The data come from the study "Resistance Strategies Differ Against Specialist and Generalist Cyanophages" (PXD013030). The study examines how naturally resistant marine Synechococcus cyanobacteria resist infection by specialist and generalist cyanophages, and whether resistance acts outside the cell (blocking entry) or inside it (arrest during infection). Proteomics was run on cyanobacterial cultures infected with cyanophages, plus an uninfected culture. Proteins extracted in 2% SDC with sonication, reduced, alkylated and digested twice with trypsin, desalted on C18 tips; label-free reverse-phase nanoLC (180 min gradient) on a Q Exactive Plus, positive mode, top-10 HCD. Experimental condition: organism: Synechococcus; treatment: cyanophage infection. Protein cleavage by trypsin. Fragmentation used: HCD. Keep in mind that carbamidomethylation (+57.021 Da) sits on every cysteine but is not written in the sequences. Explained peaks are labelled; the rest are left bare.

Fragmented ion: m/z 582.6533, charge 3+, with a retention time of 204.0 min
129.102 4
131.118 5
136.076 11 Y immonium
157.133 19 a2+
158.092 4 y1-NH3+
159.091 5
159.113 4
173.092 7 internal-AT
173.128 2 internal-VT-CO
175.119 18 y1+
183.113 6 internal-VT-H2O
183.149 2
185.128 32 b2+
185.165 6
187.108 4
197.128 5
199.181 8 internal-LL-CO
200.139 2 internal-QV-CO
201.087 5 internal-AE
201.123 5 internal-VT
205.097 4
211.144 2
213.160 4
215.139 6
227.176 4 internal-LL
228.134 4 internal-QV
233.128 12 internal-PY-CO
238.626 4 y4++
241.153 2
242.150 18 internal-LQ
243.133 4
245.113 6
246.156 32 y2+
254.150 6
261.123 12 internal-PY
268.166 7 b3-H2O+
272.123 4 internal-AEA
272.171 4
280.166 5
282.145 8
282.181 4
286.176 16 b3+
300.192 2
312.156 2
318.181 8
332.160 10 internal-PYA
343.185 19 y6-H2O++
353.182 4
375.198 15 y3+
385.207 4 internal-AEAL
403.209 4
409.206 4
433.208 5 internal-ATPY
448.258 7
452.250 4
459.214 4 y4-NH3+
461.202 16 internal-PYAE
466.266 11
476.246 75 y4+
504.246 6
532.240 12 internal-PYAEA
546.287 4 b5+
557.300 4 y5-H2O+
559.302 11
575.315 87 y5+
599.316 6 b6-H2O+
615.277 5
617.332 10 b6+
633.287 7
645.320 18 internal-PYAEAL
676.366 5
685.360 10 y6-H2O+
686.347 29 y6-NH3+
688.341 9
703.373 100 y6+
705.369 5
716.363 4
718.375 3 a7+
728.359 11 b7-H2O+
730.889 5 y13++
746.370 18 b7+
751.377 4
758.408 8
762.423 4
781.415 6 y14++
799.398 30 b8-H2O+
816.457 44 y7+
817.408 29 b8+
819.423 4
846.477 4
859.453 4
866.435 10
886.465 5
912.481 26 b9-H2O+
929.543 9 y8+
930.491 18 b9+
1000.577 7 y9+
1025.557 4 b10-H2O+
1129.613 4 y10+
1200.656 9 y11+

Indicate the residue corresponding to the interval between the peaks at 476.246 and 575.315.
The distance between the peaks is 99.069, which fits the residue mass of valine (V), 99.068.

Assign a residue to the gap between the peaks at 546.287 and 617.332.
The spacing of 71.045 matches alanine (A), whose residue mass is 71.037.

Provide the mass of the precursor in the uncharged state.
Mass (neutral) 1744.938 Da, computed as (m/z − 1.00728) × 3.

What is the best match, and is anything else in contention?
LATPYAEALLQVTEAR
Chance of being right: 99%

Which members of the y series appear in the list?
y1, y2, y3, y4, y5, y6, y7, y8, y9, y10, y11, y13 and y14.